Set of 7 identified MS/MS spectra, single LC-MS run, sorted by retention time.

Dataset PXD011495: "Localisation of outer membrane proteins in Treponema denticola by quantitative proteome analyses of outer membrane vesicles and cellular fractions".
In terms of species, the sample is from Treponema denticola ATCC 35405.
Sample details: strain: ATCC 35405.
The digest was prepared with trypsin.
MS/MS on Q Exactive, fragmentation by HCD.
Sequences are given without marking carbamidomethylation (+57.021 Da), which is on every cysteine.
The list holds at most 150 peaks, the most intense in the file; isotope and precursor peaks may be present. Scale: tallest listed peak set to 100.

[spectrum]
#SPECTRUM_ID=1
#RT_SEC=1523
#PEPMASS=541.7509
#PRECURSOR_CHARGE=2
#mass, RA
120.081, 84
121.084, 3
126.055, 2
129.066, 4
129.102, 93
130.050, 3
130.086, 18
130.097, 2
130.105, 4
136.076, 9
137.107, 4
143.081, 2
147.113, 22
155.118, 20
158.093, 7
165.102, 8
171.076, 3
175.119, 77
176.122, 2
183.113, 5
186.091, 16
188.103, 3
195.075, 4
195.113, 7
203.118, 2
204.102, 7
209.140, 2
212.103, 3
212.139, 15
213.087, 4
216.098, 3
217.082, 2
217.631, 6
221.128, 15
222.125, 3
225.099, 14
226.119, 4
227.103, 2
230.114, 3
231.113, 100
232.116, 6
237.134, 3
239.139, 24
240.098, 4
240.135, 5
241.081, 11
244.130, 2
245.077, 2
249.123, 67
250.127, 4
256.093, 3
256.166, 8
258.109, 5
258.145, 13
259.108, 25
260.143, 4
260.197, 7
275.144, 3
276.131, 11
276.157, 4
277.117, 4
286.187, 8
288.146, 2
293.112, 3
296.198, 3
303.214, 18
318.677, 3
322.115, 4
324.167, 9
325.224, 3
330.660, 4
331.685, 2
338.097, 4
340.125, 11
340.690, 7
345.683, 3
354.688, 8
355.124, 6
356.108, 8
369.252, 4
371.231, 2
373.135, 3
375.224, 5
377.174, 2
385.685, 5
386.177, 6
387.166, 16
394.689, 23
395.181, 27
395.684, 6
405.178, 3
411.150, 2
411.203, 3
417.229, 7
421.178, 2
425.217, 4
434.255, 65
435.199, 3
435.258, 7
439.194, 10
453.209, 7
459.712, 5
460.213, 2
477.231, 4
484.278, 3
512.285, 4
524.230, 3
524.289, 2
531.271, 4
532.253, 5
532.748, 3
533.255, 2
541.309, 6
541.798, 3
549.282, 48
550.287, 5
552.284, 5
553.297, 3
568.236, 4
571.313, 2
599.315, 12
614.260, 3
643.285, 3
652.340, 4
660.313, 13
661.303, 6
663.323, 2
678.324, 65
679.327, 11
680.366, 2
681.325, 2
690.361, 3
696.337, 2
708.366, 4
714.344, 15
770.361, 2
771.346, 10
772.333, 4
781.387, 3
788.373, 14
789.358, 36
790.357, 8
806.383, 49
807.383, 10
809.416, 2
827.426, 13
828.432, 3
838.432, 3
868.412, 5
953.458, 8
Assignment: EFQEDMKR
Probability correct: 99%
Intensity explained: 50%; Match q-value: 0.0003; Species: Treponema denticola; Measured neutral mass: 1081.487 Da
Marked peaks: F immonium 120.081 | F immonium isotope 121.084 | y1-NH3+ 158.093 | y1+ 175.119 | y1+ isotope 176.122 | int(ED-CO) 217.082 | int(QE-CO) 230.114 | int(QE-H2O) 240.098 | int(ED) 245.077 | a2+ 249.123 | a2+ isotope 250.127 | int(QE) 258.109 | b2-H2O+ 259.108 | int(MK) 260.143 | y4++ 275.144 | b2+ 277.117 | y2-NH3+ 286.187 | y2+ 303.214 | y5-H2O++ 330.660 | int(QED-H2O) 355.124 | int(QED) 373.135 | b3-H2O+ 387.166 | y6-H2O++ 394.689 | y6-NH3++ 395.181 | y6-NH3++ isotope 395.684 | b3+ 405.178 | y3-NH3+ 417.229 | y3+ 434.255 | y3+ isotope 435.258 | y7++ 477.231 | y4-H2O+ 531.271 | y4-NH3+ 532.253 | precursor-H2O++ 532.748 | y4-NH3+ isotope 533.255 | y4+ 549.282 | y4+ isotope 550.287 | y5-H2O+ 660.313 | y5-NH3+ 661.303 | y5+ 678.324 | y5+ isotope 679.327 | y6-H2O+ 788.373 | y6-NH3+ 789.358 | y6-NH3+ isotope 790.357 | y6+ 806.383 | y6+ isotope 807.383 | y7+ 953.458

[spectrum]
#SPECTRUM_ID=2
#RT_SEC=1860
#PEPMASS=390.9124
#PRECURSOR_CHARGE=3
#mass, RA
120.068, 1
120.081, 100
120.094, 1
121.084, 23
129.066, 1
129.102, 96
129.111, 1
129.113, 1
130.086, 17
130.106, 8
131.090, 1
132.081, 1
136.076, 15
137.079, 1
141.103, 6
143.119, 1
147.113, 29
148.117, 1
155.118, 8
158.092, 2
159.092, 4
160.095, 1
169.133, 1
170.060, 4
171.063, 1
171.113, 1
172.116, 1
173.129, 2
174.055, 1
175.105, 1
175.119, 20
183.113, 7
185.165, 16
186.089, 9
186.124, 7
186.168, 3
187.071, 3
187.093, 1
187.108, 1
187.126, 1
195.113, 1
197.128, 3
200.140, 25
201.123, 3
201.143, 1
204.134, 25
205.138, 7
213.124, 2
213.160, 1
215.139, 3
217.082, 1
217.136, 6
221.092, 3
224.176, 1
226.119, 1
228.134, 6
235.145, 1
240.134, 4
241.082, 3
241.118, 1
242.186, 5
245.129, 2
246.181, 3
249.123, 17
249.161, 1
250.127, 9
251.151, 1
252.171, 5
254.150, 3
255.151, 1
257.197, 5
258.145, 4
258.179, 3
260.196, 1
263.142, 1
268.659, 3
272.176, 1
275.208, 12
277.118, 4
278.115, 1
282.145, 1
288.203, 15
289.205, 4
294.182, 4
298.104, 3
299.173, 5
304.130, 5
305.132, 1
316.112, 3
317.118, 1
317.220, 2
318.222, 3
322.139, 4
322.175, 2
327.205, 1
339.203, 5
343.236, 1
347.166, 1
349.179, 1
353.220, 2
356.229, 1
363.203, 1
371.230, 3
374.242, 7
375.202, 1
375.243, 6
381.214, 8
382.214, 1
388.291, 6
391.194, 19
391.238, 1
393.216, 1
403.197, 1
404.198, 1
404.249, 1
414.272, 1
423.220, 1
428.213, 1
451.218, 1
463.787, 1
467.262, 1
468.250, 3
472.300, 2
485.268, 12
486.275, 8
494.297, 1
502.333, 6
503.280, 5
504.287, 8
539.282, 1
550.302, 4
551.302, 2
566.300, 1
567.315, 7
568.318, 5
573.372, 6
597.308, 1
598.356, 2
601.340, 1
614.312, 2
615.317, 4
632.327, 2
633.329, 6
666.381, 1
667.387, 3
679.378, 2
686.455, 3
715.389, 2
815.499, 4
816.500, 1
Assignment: NIKEIANIKK
Probability correct: 99%
Intensity explained: 33%; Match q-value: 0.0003; Species: Treponema denticola; Measured neutral mass: 1169.715 Da
Marked peaks: y1-H2O+ 129.102 | y1-NH3+ 130.086 | y1-NH3+ isotope 131.090 | y1+ 147.113 | y1+ isotope 148.117 | a2+ 200.140 | a2+ isotope 201.143 | b2+ 228.134 | y2-H2O+ 257.197 | y2-NH3+ 258.179 | y2+ 275.208 | int(IAN) 299.173 | b3-NH3+ 339.203 | int(IKE-H2O) 353.220 | b3+ 356.229 | int(IKE) 371.230 | y3+ 388.291 | int(EIAN) 428.213 | y8-NH3++ 463.787 | b4-H2O+ 467.262 | b4-NH3+ 468.250 | y8++ 472.300 | b4+ 485.268 | b4+ isotope 486.275 | y4+ 502.333 | y5+ 573.372 | b5+ 598.356 | y6+ 686.455 | y7+ 815.499 | y7+ isotope 816.500
Likely interfering peptide: FEEGLGK, charge 2, m/z 390.20; its peaks: y2+ 204.134 | b2+ 277.118 | y3+ 317.220 | y4+ 374.242 | y5+ 503.280 | y6+ 632.327

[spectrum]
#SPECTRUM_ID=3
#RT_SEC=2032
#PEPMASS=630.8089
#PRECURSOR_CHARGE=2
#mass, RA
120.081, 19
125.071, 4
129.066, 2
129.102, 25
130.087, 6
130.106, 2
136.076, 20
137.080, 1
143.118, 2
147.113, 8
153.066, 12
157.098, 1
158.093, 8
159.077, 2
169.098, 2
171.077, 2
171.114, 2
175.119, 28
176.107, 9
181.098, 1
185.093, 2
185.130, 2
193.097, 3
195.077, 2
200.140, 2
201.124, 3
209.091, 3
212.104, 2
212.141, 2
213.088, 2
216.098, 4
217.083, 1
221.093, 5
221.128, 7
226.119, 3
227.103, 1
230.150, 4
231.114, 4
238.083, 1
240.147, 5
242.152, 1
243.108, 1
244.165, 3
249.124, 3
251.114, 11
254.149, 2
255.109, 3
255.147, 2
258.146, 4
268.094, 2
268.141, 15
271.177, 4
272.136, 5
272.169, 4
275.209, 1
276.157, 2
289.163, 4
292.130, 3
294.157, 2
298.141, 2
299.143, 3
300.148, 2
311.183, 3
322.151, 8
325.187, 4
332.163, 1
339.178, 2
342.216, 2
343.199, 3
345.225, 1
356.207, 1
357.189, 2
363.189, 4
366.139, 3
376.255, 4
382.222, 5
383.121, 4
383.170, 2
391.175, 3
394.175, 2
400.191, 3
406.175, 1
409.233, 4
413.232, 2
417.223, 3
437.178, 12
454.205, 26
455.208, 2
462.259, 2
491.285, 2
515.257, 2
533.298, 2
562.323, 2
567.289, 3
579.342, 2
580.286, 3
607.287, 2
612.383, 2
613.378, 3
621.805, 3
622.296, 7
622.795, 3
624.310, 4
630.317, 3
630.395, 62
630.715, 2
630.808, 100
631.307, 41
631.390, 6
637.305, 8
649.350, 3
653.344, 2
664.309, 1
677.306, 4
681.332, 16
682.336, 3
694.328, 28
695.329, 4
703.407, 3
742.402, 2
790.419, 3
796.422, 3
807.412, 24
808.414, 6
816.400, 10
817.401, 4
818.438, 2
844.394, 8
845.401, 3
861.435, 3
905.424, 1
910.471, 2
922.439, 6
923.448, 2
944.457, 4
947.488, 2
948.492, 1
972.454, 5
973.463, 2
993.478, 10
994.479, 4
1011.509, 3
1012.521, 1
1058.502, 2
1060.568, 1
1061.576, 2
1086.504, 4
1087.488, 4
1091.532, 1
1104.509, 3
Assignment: [-17.0265]-QRADLGGYQNR
Probability correct: 99%
Intensity explained: 58%; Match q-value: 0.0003; Species: Treponema denticola; Measured neutral mass: 1259.603 Da
Marked peaks: Y immonium 136.076 | Y immonium isotope 137.080 | int(LG-CO) 143.118 | y1-NH3+ 158.093 | int(LG) 171.114 | y1+ 175.119 | int(GY-CO) 193.097 | int(GY) 221.093 | a2+ 240.147 | int(QN) 243.108 | b2-NH3+ 251.114 | b2+ 268.141 | y2-NH3+ 272.136 | y2+ 289.163 | int(YQ) 292.130 | a3+ 311.183 | b3-NH3+ 322.151 | b7-H2O++ 332.163 | b3+ 339.178 | y3-NH3+ 400.191 | int(YQN) 406.175 | y3+ 417.223 | b4-NH3+ 437.178 | b4+ 454.205 | b4+ isotope 455.208 | b5+ 567.289 | y4+ 580.286 | b6-NH3+ 607.287 | precursor-H2O++ 621.805 | precursor-NH3++ 622.296 | precursor-NH3++ isotope 622.795 | b6+ 624.310 | precursor++ 630.808 | precursor++ isotope 631.307 | y5+ 637.305 | b7-NH3+ 664.309 | y6-NH3+ 677.306 | b7+ 681.332 | b7+ isotope 682.336 | y6+ 694.328 | y6+ isotope 695.329 | y7+ 807.412 | y7+ isotope 808.414 | a8+ 816.400 | a8+ isotope 817.401 | b8+ 844.394 | b8+ isotope 845.401 | y8+ 922.439 | y8+ isotope 923.448 | a9+ 944.457 | b9+ 972.454 | b9+ isotope 973.463 | y9+ 993.478 | y9+ isotope 994.479 | a10+ 1058.502 | b10+ 1086.504

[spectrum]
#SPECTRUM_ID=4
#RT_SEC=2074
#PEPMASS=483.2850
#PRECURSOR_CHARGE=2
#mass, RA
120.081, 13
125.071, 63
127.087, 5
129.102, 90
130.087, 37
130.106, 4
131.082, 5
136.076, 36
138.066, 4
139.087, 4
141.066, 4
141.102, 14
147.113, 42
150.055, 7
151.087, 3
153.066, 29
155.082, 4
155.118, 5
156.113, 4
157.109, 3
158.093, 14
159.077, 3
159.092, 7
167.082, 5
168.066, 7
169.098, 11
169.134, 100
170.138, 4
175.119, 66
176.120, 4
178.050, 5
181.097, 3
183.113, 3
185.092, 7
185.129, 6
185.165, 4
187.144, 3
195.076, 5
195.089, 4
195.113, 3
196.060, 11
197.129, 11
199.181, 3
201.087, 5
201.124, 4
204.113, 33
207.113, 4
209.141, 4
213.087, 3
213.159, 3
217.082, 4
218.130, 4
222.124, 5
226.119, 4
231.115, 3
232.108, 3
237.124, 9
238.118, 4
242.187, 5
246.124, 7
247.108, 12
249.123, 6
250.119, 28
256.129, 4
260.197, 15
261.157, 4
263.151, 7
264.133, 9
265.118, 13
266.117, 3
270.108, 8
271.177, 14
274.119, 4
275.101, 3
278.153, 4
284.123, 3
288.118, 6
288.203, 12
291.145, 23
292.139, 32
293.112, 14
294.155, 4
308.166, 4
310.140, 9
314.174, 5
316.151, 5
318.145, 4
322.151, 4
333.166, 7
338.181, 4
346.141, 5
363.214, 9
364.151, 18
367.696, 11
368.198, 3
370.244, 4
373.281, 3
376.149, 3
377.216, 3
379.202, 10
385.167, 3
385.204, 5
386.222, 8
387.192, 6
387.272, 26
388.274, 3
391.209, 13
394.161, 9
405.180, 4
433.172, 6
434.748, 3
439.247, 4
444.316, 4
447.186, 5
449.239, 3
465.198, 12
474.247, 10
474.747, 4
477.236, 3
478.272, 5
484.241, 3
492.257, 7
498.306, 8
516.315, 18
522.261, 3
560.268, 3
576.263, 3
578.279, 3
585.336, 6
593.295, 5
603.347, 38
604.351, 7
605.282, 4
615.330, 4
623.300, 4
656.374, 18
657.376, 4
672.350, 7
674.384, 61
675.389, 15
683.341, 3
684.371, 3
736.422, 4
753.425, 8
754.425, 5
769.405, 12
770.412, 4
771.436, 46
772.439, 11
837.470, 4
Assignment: KTYEAILK
Probability correct: 90%
Intensity explained: 16%; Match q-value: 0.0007; Species: Treponema denticola; Measured neutral mass: 964.555 Da
Marked peaks: y1-H2O+ 129.102 | y1-NH3+ 130.087 | y1-H2O+ isotope 130.106 | Y immonium 136.076 | y1+ 147.113 | y2-H2O+ 242.187 | y2+ 260.197 | y3+ 373.281 | y4+ 444.316 | b4+ 522.261 | b5-NH3+ 576.263 | b5+ 593.295 | y6+ 736.422 | y7+ 837.470

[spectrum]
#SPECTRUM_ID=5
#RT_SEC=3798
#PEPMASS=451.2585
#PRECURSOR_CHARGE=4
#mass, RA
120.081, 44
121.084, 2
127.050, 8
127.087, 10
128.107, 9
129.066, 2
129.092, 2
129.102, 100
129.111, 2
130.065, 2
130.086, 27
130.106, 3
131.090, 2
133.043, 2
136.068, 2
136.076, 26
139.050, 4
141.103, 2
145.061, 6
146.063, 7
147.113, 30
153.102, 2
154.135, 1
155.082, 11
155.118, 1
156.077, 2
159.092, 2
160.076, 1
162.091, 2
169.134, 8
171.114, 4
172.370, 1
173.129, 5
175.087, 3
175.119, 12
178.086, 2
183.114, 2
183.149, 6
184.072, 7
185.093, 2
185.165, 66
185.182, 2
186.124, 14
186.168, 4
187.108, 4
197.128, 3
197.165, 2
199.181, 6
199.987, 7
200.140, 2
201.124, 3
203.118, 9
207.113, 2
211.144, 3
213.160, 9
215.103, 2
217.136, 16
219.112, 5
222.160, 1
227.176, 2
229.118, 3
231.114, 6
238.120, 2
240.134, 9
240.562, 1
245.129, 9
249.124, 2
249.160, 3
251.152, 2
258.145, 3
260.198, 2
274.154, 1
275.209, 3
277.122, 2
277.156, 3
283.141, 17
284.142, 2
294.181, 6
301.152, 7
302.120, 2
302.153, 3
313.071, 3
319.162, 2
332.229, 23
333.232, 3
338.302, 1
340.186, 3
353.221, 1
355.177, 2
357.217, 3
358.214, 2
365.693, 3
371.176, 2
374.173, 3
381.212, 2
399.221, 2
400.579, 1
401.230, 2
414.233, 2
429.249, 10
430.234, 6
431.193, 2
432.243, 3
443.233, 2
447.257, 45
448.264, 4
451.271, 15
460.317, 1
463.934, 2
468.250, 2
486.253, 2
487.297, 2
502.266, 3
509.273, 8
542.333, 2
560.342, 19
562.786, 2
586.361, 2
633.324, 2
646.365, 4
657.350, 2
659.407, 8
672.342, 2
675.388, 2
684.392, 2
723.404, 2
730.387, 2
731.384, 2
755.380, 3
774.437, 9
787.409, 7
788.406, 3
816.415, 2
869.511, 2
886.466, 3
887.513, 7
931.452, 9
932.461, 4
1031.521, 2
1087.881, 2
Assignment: VIGSGPFEKLDVLDGKK
Probability correct: 99%
Intensity explained: 64%; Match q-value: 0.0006; Species: Treponema denticola; Measured neutral mass: 1801.005 Da
Marked peaks: F immonium 120.081 | F immonium isotope 121.084 | int(GS-H2O) 127.050 | int(GP-CO) 127.087 | y1-H2O+ 129.102 | y1-NH3+ 130.086 | y1-NH3+ isotope 131.090 | int(GS) 145.061 | y1+ 147.113 | int(GP) 155.082 | int(IG) 171.114 | a2+ 185.165 | int(GK) 186.124 | a2+ isotope 186.168 | int(DV-CO) 187.108 | int(LD-CO) 201.124 | b2+ 213.160 | int(DV) 215.103 | int(PF-CO) 217.136 | int(LD) 229.118 | int(EK-H2O) 240.134 | int(PF) 245.129 | int(EK) 258.145 | y2+ 275.209 | int(DGK) 301.152 | int(GPF) 302.153 | y3+ 332.229 | y3+ isotope 333.232 | b4+ 357.217 | int(PFE) 374.173 | b5+ 414.233 | y4-H2O+ 429.249 | y4-NH3+ 430.234 | int(GPFE) 431.193 | y4+ 447.257 | y4+ isotope 448.264 | int(EKLD) 486.253 | int(PFEK) 502.266 | y5-H2O+ 542.333 | y5+ 560.342 | y11++ 646.365 | y6+ 659.407 | y13++ 723.404 | y7+ 774.437 | b8+ 787.409 | b8+ isotope 788.406 | y8-H2O+ 869.511 | y8+ 887.513

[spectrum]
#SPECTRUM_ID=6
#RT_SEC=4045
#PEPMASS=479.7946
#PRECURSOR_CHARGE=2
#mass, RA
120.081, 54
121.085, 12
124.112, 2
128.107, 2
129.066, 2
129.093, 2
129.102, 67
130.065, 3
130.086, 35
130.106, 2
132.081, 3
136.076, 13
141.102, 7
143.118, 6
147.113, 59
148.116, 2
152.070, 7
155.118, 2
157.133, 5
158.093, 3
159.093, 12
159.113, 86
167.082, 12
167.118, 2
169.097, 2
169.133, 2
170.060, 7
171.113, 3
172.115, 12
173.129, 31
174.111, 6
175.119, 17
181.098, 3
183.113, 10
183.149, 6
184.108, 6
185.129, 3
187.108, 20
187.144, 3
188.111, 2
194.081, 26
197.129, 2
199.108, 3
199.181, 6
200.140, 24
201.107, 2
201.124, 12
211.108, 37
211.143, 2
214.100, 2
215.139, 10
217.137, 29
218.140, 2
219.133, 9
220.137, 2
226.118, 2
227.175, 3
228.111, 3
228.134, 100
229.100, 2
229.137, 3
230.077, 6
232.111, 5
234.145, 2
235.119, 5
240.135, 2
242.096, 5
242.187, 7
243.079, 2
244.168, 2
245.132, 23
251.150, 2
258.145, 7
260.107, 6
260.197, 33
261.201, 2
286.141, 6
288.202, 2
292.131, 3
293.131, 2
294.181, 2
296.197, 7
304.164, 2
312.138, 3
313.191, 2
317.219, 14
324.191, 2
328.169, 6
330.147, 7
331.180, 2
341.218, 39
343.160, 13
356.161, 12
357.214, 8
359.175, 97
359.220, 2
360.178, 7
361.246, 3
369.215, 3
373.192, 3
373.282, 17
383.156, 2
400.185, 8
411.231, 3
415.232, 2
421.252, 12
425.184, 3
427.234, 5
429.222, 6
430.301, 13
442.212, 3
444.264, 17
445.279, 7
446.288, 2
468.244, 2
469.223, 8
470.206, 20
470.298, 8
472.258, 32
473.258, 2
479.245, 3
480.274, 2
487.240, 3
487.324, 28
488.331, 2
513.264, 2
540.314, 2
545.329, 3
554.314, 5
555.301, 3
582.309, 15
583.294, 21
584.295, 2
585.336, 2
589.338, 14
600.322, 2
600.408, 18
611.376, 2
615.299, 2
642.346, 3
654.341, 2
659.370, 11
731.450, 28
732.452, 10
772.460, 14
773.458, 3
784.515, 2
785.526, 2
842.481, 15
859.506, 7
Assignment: VQMINLLK
Probability correct: 90%
Intensity explained: 45%; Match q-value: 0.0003; Species: Treponema denticola; Measured neutral mass: 957.575 Da
Marked peaks: y1-H2O+ 129.102 | y1-NH3+ 130.086 | y1-H2O+ isotope 130.106 | y1+ 147.113 | y1+ isotope 148.116 | a2+ 200.140 | b2-NH3+ 211.108 | b2+ 228.134 | b2+ isotope 229.137 | y2-H2O+ 242.187 | y4++ 244.168 | y2+ 260.197 | y2+ isotope 261.201 | a3+ 331.180 | int(INL) 341.218 | b3+ 359.175 | b3+ isotope 360.178 | int(QMI) 373.192 | y3+ 373.282 | a4+ 444.264 | y4-NH3+ 470.298 | b4+ 472.258 | b4+ isotope 473.258 | y4+ 487.324 | y4+ isotope 488.331 | y5+ 600.408 | y6+ 731.450 | y6+ isotope 732.452 | y7-NH3+ 842.481 | y7+ 859.506
Likely interfering peptide: SVLNDLGIK, charge 2, m/z 479.78; its peaks: b2+ 187.108 | y3+ 317.219 | y4+ 430.301 | y5+ 545.329 | b6+ 642.346 | y6+ 659.370 | y7+ 772.460

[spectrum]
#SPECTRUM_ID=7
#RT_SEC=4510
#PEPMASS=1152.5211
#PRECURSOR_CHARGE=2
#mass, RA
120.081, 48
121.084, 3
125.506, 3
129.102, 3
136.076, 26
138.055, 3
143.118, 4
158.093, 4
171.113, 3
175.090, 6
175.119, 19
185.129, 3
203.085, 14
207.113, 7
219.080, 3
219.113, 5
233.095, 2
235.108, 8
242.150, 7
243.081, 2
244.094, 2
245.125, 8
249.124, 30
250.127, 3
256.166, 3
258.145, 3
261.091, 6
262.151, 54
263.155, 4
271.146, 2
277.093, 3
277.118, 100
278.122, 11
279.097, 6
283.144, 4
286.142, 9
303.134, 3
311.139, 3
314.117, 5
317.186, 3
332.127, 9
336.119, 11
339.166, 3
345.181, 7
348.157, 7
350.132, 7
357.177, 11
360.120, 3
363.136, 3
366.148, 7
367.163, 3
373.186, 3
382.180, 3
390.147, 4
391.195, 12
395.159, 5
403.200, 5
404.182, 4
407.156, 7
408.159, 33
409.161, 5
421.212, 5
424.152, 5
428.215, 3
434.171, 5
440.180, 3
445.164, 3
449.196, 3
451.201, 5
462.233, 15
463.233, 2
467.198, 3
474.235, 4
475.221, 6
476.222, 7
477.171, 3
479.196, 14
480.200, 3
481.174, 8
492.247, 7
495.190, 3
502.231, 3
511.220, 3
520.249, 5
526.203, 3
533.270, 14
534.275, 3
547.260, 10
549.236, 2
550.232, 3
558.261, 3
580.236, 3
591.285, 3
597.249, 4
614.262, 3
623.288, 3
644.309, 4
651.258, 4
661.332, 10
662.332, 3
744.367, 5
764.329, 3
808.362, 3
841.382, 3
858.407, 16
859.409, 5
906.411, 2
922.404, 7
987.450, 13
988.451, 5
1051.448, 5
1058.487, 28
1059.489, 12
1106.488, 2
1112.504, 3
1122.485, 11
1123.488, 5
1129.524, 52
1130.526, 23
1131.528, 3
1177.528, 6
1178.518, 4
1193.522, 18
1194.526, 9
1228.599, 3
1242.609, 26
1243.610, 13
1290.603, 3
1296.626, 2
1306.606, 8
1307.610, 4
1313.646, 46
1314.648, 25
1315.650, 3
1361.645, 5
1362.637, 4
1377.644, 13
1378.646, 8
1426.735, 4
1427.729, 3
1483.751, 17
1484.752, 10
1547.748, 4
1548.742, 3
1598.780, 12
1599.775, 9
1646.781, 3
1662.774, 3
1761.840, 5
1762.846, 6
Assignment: FEMAYDGIAIAAENM[+15.9949]QAAESR
Probability correct: 99%
Intensity explained: 82%; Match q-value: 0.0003; Species: Treponema denticola; Measured neutral mass: 2303.028 Da
Marked peaks: F immonium 120.081 | F immonium isotope 121.084 | Y immonium 136.076 | int(GI-CO) 143.118 | y1-NH3+ 158.093 | int(GI) 171.113 | int(MA-CO) 175.090 | y1+ 175.119 | int(IA) 185.129 | int(MA) 203.085 | int(AY-CO) 207.113 | int(EM-CO) 233.095 | int(AY) 235.108 | int(GIA) 242.150 | int(EM-H2O) 243.081 | int(EN) 244.094 | y2-NH3+ 245.125 | a2+ 249.124 | a2+ isotope 250.127 | int(AIA) 256.166 | int(EM) 261.091 | y2+ 262.151 | y2+ isotope 263.155 | b2+ 277.118 | b2+ isotope 278.122 | int(YD) 279.097 | int(DGI) 286.142 | int(EMA-H2O) 314.117 | int(EMA) 332.127 | int(YDG) 336.119 | int(AYD) 350.132 | int(DGIA) 357.177 | int(MAY) 366.148 | y3-H2O+ 373.186 | b3-H2O+ 390.147 | y3+ 391.195 | int(AYDG) 407.156 | b3+ 408.159 | b3+ isotope 409.161 | a4+ 451.201 | y4+ 462.233 | y4+ isotope 463.233 | b4+ 479.196 | b4+ isotope 480.200 | int(MAYD) 481.174 | int(EMAY) 495.190 | y5+ 533.270 | y5+ isotope 534.275 | y6+ 661.332 | y6+ isotope 662.332 | y7-CH4SO+ 744.367 | y7+ 808.362 | y8-CH4SO+ 858.407 | y8-CH4SO+ isotope 859.409 | y8+ 922.404 | y9-CH4SO+ 987.450 | y9-CH4SO+ isotope 988.451 | y9+ 1051.448 | y10-CH4SO+ 1058.487 | y10-CH4SO+ isotope 1059.489 | y10+ 1122.485 | y10+ isotope 1123.488 | y11-CH4SO+ 1129.524 | y11-CH4SO+ isotope 1130.526 | y11-CH4SO+ 2nd isotope 1131.528 | y11+ 1193.522 | y11+ isotope 1194.526 | y12-CH4SO+ 1242.609 | y12-CH4SO+ isotope 1243.610 | y12+ 1306.606 | y12+ isotope 1307.610 | y13-CH4SO+ 1313.646 | y13-CH4SO+ isotope 1314.648 | y13-CH4SO+ 2nd isotope 1315.650 | y13+ 1377.644 | y13+ isotope 1378.646 | y14-CH4SO+ 1426.735 | y14-CH4SO+ isotope 1427.729 | y15-CH4SO+ 1483.751 | y15-CH4SO+ isotope 1484.752 | y15+ 1547.748 | y15+ isotope 1548.742 | y16-CH4SO+ 1598.780 | y16-CH4SO+ isotope 1599.775 | y16+ 1662.774 | y17-CH4SO+ 1761.840 | y17-CH4SO+ isotope 1762.846